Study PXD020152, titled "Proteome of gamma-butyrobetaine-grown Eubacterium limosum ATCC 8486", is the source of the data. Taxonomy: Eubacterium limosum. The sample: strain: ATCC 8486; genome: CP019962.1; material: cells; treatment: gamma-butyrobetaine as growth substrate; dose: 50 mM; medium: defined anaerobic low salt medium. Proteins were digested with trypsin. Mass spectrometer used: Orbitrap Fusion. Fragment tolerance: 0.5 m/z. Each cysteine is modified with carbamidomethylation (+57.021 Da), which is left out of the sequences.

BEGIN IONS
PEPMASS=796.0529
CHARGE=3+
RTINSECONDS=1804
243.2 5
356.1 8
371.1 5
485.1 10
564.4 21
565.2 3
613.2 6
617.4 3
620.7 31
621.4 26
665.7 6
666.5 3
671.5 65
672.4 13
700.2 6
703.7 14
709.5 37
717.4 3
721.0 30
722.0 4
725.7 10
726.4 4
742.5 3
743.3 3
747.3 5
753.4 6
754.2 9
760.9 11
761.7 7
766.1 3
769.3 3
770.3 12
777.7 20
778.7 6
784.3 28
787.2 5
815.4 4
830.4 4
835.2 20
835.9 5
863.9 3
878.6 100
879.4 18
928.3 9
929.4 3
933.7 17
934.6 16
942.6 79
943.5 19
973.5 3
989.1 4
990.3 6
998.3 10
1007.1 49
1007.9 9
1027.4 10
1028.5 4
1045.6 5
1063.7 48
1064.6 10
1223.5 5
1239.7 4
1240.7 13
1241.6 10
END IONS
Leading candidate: EMLEQSDIVTLHCPLTEQSR
ID confidence: 99%
Modifications: only the fixed ones
Chemical formula: C99H164N28O36S2
Calculated mass: 2385.1304 Da
Error: +2.7 ppm
Cleavages seen: 11 of 19
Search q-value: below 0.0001
Precursor neutral mass: 2385.137 Da
Peak annotations: 243.2 = b2-H2O | 356.1 = b3-H2O | 485.1 = b4-H2O | 564.4 = y9++ | 613.2 = b5-H2O | 620.7 = y10++ | 671.5 = y11++ | 709.5 = y18+++ | 721.0 = y12++ | 770.3 = b13-NH3++ or b13-H2O++ | 777.7 = y13++ | 815.4 = b7-H2O | 830.4 = y7 | 835.2 = y14++ | 878.6 = y15++ | 928.3 = b8-H2O | 942.6 = y16++ | 973.5 = y8-NH3 | 1007.1 = y17++ | 1027.4 = b9-H2O | 1045.6 = b9 | 1063.7 = y18++ | 1240.7 = y10 | 1241.6 = y10 M+1